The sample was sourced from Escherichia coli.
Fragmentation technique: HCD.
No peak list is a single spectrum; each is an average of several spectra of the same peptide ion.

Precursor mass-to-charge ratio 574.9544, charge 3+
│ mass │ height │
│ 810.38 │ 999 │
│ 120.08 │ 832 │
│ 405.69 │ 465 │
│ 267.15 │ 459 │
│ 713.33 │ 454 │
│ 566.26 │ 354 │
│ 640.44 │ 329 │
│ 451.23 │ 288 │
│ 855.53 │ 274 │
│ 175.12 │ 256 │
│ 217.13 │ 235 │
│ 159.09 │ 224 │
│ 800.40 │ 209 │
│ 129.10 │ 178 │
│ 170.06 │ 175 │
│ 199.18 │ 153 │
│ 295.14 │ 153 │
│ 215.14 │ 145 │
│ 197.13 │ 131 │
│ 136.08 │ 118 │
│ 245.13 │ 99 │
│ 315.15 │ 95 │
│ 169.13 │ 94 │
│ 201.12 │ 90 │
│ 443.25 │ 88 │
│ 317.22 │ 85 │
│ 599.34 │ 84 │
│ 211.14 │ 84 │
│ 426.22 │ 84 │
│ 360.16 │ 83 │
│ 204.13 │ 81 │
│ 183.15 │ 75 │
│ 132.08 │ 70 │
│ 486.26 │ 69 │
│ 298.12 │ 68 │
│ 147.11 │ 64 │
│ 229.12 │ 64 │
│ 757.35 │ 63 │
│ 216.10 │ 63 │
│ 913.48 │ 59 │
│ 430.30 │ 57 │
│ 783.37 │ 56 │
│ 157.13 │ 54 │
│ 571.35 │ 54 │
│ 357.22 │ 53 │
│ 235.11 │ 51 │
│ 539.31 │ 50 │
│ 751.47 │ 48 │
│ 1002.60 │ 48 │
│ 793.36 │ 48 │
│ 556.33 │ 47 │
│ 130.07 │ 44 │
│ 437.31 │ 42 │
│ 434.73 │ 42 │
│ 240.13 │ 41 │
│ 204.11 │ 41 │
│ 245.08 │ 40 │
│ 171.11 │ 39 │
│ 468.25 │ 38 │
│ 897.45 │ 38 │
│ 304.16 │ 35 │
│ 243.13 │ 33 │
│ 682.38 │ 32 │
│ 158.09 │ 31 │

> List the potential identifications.
WQKIDEIPFDFER (prob. 0.99)

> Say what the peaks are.
y1 = 175.12 | y2 = 304.16 | y3 = 451.23 | y4 = 566.26 | y5 = 713.33 | y6 = 810.38 | y6++ = 405.69 | b2 = 315.15 | b4 = 556.33 | b6 = 800.40 | b7 = 913.48 | y1-NH3 = 158.09 | y6-NH3 = 793.36 | b2-NH3 = 298.12 | b6-NH3 = 783.37 | int. IP-CO = 183.15 | int. ID-CO = 201.12 | int. IP = 211.14 | int. EI-CO = 215.14 | int. PF-CO = 217.13 | int. ID = 229.12 | int. EI = 243.13 | int. DE = 245.08 | int. PF = 245.13 | int. KID = 357.22 | int. PFD = 360.16 | int. KIDE = 486.26 | imm. F = 120.08 | imm. W = 159.09

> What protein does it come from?
Magnesium-transporting ATPase, P-type 1 (mgtA, P0ABB8), residues 437 to 449.